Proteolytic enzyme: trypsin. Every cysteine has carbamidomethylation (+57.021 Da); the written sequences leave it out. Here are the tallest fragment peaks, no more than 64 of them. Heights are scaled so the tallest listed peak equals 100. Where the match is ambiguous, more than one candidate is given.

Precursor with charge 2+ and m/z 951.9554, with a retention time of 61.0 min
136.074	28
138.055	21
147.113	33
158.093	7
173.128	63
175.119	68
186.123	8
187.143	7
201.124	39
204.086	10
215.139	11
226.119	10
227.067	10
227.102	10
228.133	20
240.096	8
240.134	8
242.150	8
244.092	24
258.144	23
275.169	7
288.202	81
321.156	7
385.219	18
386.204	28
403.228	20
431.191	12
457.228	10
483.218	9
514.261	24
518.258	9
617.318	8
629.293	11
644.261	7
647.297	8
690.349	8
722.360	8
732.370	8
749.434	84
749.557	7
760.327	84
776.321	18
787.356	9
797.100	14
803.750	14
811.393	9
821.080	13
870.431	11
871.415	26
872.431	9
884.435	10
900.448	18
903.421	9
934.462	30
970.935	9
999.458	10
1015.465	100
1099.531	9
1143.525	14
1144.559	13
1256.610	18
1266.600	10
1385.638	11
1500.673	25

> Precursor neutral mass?
Multiplying (m/z − 1.00728) by 2 gives a neutral mass of 1901.896 Da.

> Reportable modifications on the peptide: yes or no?
Yes, this peptide carries deamidation on N9.

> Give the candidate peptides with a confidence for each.
SIADDERLN[Deamidated]QLEDQQK
Match confidence: firm, 99%

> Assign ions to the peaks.
1015.465 [b_9], 173.128 [a_2], 201.124 [b_2], 147.113 [y_1], 386.204 [y_3-NH3], 871.415 [y_7-NH3], 1500.673 [b_13], 514.261 [internal DERL], 258.144 [y_2-NH3], 403.228 [y_3], 1256.610 [b_11], 385.219 [y_3-H2O], 900.448 [b_8], 1143.525 [b_10], 870.431 [y_7-H2O], 629.293 [y_5-H2O], 1385.638 [b_12], 518.258 [y_4], 1099.531 [y_9-NH3], 787.356 [b_7], 647.297 [y_5], 275.169 [y_2]

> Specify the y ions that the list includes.
y1, y2, y3, y4 and y5.

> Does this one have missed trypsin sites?
n = 1; after R7.

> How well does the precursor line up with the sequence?
Calculated m/z: 951.9556; error: -0.2 ppm.